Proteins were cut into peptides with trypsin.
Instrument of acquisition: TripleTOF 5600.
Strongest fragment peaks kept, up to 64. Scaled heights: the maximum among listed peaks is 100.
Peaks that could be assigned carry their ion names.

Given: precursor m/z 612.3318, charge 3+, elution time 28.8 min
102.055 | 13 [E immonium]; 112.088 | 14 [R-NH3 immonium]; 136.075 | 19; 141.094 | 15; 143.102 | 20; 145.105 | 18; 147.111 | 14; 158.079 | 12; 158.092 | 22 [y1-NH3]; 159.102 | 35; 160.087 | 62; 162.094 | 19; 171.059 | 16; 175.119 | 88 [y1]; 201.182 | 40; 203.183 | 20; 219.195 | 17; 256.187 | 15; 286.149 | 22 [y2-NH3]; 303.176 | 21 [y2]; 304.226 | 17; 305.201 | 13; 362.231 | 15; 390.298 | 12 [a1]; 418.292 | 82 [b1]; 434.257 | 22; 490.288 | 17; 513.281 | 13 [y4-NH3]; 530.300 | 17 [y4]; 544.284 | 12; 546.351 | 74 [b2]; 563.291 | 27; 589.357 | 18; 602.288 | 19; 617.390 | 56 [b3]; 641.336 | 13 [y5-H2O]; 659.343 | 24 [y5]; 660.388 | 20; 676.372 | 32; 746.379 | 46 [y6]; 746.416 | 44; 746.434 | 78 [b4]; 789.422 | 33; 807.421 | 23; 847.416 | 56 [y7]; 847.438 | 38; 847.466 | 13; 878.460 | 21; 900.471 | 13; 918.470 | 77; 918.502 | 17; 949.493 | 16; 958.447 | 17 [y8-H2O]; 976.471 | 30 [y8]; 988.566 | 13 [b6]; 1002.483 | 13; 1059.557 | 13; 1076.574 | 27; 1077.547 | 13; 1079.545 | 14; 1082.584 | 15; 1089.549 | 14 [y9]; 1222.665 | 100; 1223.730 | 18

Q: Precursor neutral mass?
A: Result 1833.974 Da; calc: (m/z − 1.00728) × 3.

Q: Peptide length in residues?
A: Residues: 13.

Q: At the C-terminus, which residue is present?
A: Arginine (R)

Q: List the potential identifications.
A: [iTRAQ8plex]-LQAELETSEQVQR, 99%
Probably co-isolated: [iTRAQ8plex]-EELMAAVR/2 at m/z 611.84, with y6 660.388, y7 789.422, b4 807.421, b5 878.460, b6 949.493